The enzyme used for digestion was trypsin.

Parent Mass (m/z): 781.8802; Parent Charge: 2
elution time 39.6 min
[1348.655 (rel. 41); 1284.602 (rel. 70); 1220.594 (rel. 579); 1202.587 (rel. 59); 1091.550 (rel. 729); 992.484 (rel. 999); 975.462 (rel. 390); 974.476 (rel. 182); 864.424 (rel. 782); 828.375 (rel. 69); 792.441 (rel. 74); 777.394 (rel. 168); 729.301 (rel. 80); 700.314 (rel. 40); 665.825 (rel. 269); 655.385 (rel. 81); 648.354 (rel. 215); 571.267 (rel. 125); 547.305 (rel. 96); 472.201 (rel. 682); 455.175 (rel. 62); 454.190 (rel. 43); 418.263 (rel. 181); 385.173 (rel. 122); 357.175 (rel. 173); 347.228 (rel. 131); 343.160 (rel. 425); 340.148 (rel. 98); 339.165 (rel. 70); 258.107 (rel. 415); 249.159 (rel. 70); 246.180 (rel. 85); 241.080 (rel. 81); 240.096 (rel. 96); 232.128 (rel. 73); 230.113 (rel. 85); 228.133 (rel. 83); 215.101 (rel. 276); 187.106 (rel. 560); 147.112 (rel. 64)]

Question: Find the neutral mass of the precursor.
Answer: M = (m/z − 1.00728) × 2 = 1561.746 Da.

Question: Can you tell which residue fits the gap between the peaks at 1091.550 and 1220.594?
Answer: The peaks are 129.044 apart, matching glutamate (E) with residue mass 129.043.

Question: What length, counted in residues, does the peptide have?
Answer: Its length is 14 residues.

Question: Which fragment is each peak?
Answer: y1 +K at 147.112, y2 +V at 246.180, y3 +T at 347.228, y4 +A at 418.263, y5 +E at 547.305, y6 +T at 648.354, y7 +E at 777.394, y8 +S at 864.424, y9 +Q at 992.484, y10 +V at 1091.550, y11 +E at 1220.594, y12 +Q at 1348.655, b2 +DV at 215.101, b3 +Q at 343.160, b4 +E at 472.201, b5 +V at 571.267, y9-H2O at 974.476, y9-NH3 at 975.462, y11-H2O at 1202.587, y12-H2O^2 at 665.825, b4-H2O at 454.190, b4-NH3 at 455.175, a2 at 187.106, internal-VQ at 228.133, internal-QE-CO at 230.113, internal-QE-H2O at 240.096, internal-QE at 258.107, internal-VQE-H2O at 339.165, internal-VQE at 357.175

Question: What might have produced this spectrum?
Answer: DVQEVQSETEATVK
P(correct): 99%

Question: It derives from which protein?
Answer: Alpha,alpha-trehalose-phosphate synthase [UDP-forming] 5 (TPS5, O23617), residues 385 to 398.